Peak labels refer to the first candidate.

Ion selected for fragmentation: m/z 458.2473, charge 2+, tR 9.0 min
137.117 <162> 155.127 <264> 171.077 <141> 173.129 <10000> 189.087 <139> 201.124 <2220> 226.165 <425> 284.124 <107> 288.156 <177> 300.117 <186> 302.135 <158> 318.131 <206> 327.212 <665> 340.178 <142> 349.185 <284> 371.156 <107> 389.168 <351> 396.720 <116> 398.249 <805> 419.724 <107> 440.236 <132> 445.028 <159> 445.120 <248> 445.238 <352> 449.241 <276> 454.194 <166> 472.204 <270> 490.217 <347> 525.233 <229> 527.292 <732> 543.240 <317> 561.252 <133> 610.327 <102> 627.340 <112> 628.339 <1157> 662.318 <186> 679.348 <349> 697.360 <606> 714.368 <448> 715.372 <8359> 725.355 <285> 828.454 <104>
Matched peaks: 155.127 = y1 +K(+8.01); 226.165 = y2 +A; 327.212 = y3 +T; 398.249 = y4 +A; 527.292 = y5 +E; 628.339 = y6 +T; 715.372 = y7 +S; 828.454 = y8 +L; 201.124 = b2 +SL; 288.156 = b3 +S; 137.117 = y1-H2O; 610.327 = y6-H2O; 697.360 = y7-H2O; 349.185 = y7-H2O²⁺; 173.129 = a2; 449.241 = precursor-H2O²⁺; 171.077 = int ST-H2O; 189.087 = int ST; 284.124 = int TEA-H2O; 300.117 = int STE-H2O; 302.135 = int TEA; 318.131 = int STE; 389.168 = int STEA
Best match: SLSTEATAK(+8.01)
Confidence: almost certain, 99%
Mods: a heavy SILAC label on K9 | Formula: C31[13C]6H66N8[15N]2O16 | Error: +0.0 ppm | Matched intensity: 87% | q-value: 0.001

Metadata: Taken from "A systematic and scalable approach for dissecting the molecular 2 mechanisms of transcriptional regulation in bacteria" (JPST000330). The sample analysed here came from Escherichia coli. Digest: trypsin. The peptide ions were fragmented by HCD; the mass spectrometer was LTQ Orbitrap Elite.